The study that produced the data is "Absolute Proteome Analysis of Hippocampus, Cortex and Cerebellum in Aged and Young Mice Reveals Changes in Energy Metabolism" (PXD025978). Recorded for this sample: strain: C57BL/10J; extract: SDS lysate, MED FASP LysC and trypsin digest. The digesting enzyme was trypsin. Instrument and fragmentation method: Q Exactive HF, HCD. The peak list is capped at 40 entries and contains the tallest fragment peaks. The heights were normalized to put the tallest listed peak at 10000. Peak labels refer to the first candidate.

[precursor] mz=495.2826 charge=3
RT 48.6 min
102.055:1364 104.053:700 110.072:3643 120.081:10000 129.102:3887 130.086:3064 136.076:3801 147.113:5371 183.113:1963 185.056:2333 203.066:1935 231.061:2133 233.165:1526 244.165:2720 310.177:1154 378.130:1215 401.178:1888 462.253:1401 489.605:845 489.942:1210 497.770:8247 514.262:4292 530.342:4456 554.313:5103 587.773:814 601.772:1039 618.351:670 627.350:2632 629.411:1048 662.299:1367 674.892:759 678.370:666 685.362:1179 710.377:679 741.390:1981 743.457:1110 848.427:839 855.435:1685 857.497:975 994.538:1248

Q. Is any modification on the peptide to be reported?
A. Nope.

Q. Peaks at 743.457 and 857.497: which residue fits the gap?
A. A gap of 114.040 fits asparagine (N), residue mass 114.043.

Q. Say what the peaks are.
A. y1 at 147.113; y5 at 530.342; b4 at 514.262; y1-H2O at 129.102; y1-NH3 at 130.086; b5 at 627.350; b6 at 741.390; b3 at 401.178; b7 at 855.435; immonium E at 102.055; parent-NH3^3+ M+1 at 489.942; y7 at 743.457; y6 at 629.411; y8 at 857.497; parent-NH3^3+ at 489.605

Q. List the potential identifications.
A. REDLLNNVARVGK, 0.99

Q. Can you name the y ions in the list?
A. y1, y5, y6, y7 and y8.

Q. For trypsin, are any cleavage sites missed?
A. 2 skipped, after R1 and R10.